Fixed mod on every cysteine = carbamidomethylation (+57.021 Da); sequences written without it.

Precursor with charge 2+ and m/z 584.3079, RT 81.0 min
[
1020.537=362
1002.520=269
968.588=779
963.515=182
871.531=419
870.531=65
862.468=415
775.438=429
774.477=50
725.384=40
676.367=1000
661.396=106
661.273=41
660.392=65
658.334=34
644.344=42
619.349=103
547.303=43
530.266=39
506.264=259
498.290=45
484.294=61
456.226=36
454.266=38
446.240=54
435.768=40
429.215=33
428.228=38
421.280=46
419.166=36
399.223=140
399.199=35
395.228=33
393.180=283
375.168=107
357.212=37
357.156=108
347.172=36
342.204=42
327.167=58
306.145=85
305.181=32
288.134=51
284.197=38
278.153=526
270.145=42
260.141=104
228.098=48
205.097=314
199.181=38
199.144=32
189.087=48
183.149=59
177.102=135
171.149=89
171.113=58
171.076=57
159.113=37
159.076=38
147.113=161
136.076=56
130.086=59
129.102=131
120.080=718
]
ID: FGTSVGLLDMK
Conf.: secure
Modified residues: none | Formula: C52H86N12O16S | Theoretical neutral mass: 1166.6005 Da | Precursor error: +0.6 ppm | Explained intensity: 69% | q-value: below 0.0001 | Observed mass: 1166.601 Da | Order taken from the database: none
Fragment assignments:
  147.113 y1+
  278.153 y2+
  506.264 y4+
  619.349 y5+
  676.367 y6+
  862.468 y8+
  963.515 y9+
  1020.537 y10+
  205.097 b2+
  306.145 b3+
  393.180 b4+
  775.438 b8+
  129.102 y1-H2O+
  130.086 y1-NH3+
  260.141 y2-H2O+
  1002.520 y10-H2O+
  288.134 b3-H2O+
  375.168 b4-H2O+
  644.344 b7-H2O+
  177.102 a2+
  159.076 int(GT)
  171.076 int(TS-H2O)
  171.113 int(GL)
  189.087 int(TS)
  284.197 int(GLL)
  342.204 int(LLD)
  357.212 int(SVGL)
  399.223 int(GLLD)
  120.080 immonium F

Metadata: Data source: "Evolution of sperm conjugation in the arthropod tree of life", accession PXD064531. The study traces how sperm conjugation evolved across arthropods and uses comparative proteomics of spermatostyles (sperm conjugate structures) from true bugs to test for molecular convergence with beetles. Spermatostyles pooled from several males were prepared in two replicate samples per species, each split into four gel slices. Sample details: organism: Cuerna striata; material: spermatostyles (pooled from several males); extract: SDS-PAGE gel slice, in-gel tryptic digest; fraction: gel slice 2. Digested with trypsin. The spectra were recorded on Orbitrap Fusion Lumos.